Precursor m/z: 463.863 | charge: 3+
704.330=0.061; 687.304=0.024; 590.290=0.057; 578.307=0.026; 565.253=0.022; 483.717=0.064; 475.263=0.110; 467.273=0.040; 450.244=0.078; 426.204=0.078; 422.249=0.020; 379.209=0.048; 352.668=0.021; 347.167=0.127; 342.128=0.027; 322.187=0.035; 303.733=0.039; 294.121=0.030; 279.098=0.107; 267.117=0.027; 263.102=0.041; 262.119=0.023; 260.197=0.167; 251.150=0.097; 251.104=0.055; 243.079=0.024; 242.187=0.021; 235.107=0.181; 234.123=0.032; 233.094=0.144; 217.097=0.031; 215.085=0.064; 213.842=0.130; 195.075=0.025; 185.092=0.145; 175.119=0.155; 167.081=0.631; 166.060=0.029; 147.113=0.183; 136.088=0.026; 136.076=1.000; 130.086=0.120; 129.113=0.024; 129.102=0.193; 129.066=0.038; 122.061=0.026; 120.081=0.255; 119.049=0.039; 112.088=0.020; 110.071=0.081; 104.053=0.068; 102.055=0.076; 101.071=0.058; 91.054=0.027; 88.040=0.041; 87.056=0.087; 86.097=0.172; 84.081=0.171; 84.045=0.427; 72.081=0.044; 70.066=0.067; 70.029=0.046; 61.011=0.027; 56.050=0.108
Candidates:
1) EMYDFNDKGDR, near certain
Monoisotopic mass: 1388.5667 Da
Matched intensity: 47%
Bonds covered: 8 of 10
From protein: Histidine--tRNA ligase (hisS, A0ABN9YIN2)
Residues: 78-88
Observed mass: 1388.567 Da
Order not fixed by the main ion series: E1-M2, G9-D10
Annotation: immonium E-H2O 84.05; immonium K-NH3 84.08; immonium N 87.06; immonium D 88.04; a1 102.06; immonium M 104.05; immonium R-NH3 112.09; immonium F 120.08; immonium R 129.11; immonium Y 136.08; y1 175.12; a2 233.09; b2-H2O 243.08; y3 347.17; y6++ 352.67; y7++ 426.20; y4 475.26; y8++ 483.72; y9++ 565.25; y5 590.29; y6-NH3 687.30; y6 704.33
Apparently also in the isolation window: LHAGAQANESLRPEDIK (4+, m/z 462.99): y1 147.11; b2 251.15; y2 260.20; b3 322.19; b4 379.21; b5 450.24; b6 578.31

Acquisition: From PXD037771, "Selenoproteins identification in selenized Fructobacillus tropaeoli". The sample derives from Fructobacillus tropaeoli. Experimental condition: strain: CRL 2034; material: cell-free extract; medium: MRSf; time: 24 h growth; extract: size-exclusion chromatography selenium peak fraction, trypsin digest. The protease here was trypsin. Fragmentation was carried out by HCD, with Q Exactive HF as the instrument.